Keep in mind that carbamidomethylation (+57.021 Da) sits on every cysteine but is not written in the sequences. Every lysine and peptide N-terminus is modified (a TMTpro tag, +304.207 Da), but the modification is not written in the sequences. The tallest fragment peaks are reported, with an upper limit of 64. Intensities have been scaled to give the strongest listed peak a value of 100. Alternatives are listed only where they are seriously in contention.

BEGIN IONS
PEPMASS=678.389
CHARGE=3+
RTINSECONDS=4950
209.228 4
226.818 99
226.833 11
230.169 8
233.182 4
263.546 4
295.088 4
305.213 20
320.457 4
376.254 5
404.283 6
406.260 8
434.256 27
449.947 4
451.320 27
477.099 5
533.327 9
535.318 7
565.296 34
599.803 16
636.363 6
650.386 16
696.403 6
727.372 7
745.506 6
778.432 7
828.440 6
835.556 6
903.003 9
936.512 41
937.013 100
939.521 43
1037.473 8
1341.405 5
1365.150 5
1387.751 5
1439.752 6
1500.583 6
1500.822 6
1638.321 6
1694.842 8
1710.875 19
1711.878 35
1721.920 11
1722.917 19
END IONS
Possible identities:
- EVLFGNPDITGIK and a sodium ion in place of a proton (+21.982 Da), position not fixed by the fragments, probability 40%
Assignments: 305.213 cleaved tag; 406.260 a1; 434.256 b1; 451.320 y1; 533.327 b2; 535.318 y7 2+; 835.556 y5; 1387.751 y10; 1500.822 y11

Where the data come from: Proteolysis was carried out with trypsin. The measurements were made on Orbitrap Fusion Lumos.